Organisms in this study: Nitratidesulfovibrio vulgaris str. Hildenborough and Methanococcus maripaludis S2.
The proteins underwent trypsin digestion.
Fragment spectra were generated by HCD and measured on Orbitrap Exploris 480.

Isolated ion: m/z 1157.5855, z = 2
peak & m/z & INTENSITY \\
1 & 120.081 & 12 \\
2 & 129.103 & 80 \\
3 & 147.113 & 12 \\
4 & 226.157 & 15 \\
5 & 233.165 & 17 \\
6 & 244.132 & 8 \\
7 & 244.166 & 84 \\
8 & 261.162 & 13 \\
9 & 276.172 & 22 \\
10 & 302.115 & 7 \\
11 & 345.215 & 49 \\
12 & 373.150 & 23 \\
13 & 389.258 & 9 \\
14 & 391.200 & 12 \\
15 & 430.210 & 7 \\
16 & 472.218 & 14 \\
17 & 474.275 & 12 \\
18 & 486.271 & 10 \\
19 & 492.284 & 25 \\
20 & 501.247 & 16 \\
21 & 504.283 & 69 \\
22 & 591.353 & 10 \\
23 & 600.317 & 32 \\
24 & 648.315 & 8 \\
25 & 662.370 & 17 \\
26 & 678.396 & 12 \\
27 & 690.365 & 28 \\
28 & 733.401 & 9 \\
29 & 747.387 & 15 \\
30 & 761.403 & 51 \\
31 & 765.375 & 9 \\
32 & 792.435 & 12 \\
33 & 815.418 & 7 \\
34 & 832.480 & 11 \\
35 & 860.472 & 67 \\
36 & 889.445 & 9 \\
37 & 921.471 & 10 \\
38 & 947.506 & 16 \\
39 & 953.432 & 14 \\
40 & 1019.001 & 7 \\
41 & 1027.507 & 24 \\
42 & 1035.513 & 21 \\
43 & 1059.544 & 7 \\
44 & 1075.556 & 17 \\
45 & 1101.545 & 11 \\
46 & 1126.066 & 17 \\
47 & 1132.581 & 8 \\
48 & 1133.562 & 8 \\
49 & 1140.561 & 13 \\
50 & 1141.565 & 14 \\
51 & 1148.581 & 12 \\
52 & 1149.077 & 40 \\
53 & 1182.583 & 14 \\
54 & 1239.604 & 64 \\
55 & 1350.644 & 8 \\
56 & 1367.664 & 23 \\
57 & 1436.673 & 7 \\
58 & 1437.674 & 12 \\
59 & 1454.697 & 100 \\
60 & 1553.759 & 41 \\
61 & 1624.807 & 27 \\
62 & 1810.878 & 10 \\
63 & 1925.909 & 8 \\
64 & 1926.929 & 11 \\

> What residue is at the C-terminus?
K = lysine.

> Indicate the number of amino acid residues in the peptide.
Residues: 20.

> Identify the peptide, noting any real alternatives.
IFKDWAVSQGFNENSVFTPK 0.99

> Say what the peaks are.
mz,ion
1454.70,y13
244.17,y2
129.10,y1-H2O
504.28,b4
860.47,b7
1239.60,y11
761.40,b6
345.22,y3
1553.76,y14
1149.08,parent-NH3++
690.37,b5
1624.81,y15
492.28,y4
1027.51,y18++
373.15,internal DWA
1367.66,y12
276.17,internal FK
1035.51,y9
1075.56,b9
662.37,a5
233.17,a2
501.25,internal KDWA
947.51,b8
226.16,y2-H2O
1182.58,y10
472.22,internal DWAV
261.16,b2
391.20,internal FKD
120.08,F immonium
147.11,y1
792.44,y7
1148.58,parent-H2O++
474.28,y4-H2O
1437.67,y13-NH3
832.48,a7
486.27,b4-H2O
591.35,y5
1810.88,y16
921.47,y8
389.26,b3
733.40,a6
1132.58,b10
1350.64,y12-NH3
1925.91,y17
244.13,internal KD
1436.67,y13-H2O
1019.00,y18-NH3++
430.21,internal KDW
302.12,internal DW

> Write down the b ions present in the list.
b2, b3, b4, b5, b6, b7, b8, b9 and b10.

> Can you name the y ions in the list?
y1, y2, y3, y4, y5, y7, y8, y9, y10, y11, y12, y13, y14, y15, y16, y17 and y18.

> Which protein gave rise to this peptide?
Rhodopsin-like GPCR superfamily:Beta-lactamase-like (MMP0431, Q6M041, Methanococcus maripaludis), residues 402 to 421.

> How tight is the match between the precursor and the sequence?
We calculate m/z 1157.5788, so the error is +5.8 ppm.